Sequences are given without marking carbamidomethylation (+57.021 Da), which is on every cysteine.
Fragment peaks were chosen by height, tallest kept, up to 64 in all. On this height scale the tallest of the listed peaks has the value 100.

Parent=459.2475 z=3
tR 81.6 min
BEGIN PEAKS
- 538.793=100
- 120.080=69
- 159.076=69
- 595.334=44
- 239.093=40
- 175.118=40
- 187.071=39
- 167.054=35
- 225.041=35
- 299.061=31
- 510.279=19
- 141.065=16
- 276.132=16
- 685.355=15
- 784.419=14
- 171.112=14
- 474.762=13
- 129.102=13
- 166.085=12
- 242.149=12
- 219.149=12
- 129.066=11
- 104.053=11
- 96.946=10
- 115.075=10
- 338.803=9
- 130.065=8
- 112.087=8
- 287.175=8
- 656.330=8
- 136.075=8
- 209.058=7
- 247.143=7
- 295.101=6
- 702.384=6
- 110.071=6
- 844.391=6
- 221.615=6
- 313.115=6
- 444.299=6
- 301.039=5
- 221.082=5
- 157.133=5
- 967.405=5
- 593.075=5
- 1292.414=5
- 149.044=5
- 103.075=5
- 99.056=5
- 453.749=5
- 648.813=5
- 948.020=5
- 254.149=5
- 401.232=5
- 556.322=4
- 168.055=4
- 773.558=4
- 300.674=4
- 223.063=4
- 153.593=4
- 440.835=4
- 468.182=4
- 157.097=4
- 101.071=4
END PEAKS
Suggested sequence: DALGAFVEELRR - 99%
Precursor error: -3.6 ppm
Matched intensity: 59%
Bond coverage: 9 of 11
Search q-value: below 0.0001
From protein: Probable inorganic carbon transporter subunit DabA (dabA, A0A0K2GK39)
Neutral mass: 1374.721 Da
Identified fragments:
BEGIN PEAKS
- 538.793=100 = y9^2
- 120.080=69 = imm. F
- 159.076=69 = a2
- 595.334=44 = y10^2
- 239.093=40 = none
- 175.118=40 = y1
- 187.071=39 = b2
- 167.054=35 = none
- 225.041=35 = none
- 299.061=31 = none
- 510.279=19 = y8^2
- 141.065=16 = none
- 276.132=16 = GAF internal
- 685.355=15 = y5-NH3
- 784.419=14 = y6-NH3
- 171.112=14 = LG internal
- 474.762=13 = y7^2
- 129.102=13 = none
- 166.085=12 = none
- 242.149=12 = ALG internal
- 219.149=12 = FV-CO internal
- 129.066=11 = GA internal
- 104.053=11 = none
- 96.946=10 = none
- 115.075=10 = none
- 338.803=9 = none
- 130.065=8 = none
- 112.087=8 = imm. R-NH3
- 287.175=8 = y4^2
- 656.330=8 = b7-H2O
- 136.075=8 = none
- 209.058=7 = none
- 247.143=7 = FV internal
- 295.101=6 = none
- 702.384=6 = y5
- 110.071=6 = none
- 844.391=6 = none
- 221.615=6 = none
- 313.115=6 = none
- 444.299=6 = y3
- 301.039=5 = none
- 221.082=5 = none
- 157.133=5 = none
- 967.405=5 = none
- 593.075=5 = none
- 1292.414=5 = none
- 149.044=5 = none
- 103.075=5 = none
- 99.056=5 = none
- 453.749=5 = none
- 648.813=5 = none
- 948.020=5 = none
- 254.149=5 = none
- 401.232=5 = y6^2
- 556.322=4 = y4-NH3
- 168.055=4 = none
- 773.558=4 = none
- 300.674=4 = none
- 223.063=4 = none
- 153.593=4 = none
- 440.835=4 = none
- 468.182=4 = none
- 157.097=4 = none
- 101.071=4 = GA-CO internal
END PEAKS

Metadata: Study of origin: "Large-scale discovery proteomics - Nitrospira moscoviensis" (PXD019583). The sample was obtained from Nitrospira moscoviensis. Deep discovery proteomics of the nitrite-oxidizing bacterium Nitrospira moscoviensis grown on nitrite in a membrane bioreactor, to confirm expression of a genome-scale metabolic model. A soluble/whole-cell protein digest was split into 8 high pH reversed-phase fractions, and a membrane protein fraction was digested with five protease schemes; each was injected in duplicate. Protease: trypsin. The spectra were recorded on Q Exactive.